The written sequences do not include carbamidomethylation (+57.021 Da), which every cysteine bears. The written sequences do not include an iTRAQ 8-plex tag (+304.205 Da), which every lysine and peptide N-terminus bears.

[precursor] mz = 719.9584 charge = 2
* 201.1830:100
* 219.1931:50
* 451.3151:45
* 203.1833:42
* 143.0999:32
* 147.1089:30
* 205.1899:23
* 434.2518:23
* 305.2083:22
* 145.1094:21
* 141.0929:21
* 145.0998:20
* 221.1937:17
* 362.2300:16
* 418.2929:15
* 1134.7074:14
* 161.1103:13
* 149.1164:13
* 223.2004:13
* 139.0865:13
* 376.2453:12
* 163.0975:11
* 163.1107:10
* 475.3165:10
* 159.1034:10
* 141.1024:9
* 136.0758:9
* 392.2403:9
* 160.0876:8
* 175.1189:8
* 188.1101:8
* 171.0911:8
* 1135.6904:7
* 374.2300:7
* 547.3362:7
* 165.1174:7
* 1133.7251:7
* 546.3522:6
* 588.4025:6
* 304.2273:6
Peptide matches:
1. ELTGLGLK, 0.85
2. something else, 0.15
Mods: only the fixed ones; Precursor error: +0.4 ppm; Explained intensity: 11%; Bonds covered: 3 of 7; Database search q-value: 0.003; Observed mass: 1437.902 Da
Annotated peaks: 451.32 -> y1, 434.25 -> b1, 547.34 -> b2

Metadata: The sample comes from Microcystis aeruginosa. The sample: strain: FACHB-905; material: cells; medium: BG-11 with varied phosphorus; time: 7 days; mixed conditions: phosphorus 5.4 mg/L (2 replicates), 0.054 mg/L (3 replicates), 0 mg/L (3 replicates); fraction: SCX fraction 7. Protease for the digest: trypsin. Fragmentation: HCD; instrument: Q Exactive HF.